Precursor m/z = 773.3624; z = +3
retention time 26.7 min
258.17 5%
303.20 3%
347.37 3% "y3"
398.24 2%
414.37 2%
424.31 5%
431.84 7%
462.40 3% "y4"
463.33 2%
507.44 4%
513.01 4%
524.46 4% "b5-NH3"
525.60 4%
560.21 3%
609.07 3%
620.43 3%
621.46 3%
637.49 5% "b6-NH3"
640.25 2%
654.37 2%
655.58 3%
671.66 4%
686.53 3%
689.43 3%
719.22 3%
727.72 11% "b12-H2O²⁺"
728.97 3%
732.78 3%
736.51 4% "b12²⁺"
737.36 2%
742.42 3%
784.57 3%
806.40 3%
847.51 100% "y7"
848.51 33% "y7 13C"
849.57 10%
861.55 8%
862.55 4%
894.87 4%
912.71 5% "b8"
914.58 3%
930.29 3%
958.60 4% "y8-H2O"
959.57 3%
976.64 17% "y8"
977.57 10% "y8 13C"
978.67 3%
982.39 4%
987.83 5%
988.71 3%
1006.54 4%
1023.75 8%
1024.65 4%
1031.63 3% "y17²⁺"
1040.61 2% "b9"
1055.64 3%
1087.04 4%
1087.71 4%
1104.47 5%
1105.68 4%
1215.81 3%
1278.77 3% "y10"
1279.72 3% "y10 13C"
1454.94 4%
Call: QKVGQLEEQC(+71.04)QEPC(+57.02)QDTVK
Estimated confidence: fairly high, 90%
Could also be: none close
Mass error: -1.1 ppm
Bonds covered: 7 of 18
Measured neutral mass: 2317.065 Da

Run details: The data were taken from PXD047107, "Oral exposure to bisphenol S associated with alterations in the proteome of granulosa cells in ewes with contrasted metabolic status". Species: Ovis aries. Recorded for this sample: strain: Ile-de-France; material: granulosa cells from preovulatory follicles; fraction: gel band 1. Enzyme used for proteolysis: trypsin. The mass spectrometer was LTQ Orbitrap Velos. Fragment masses are of low resolution, good to about 0.5 m/z.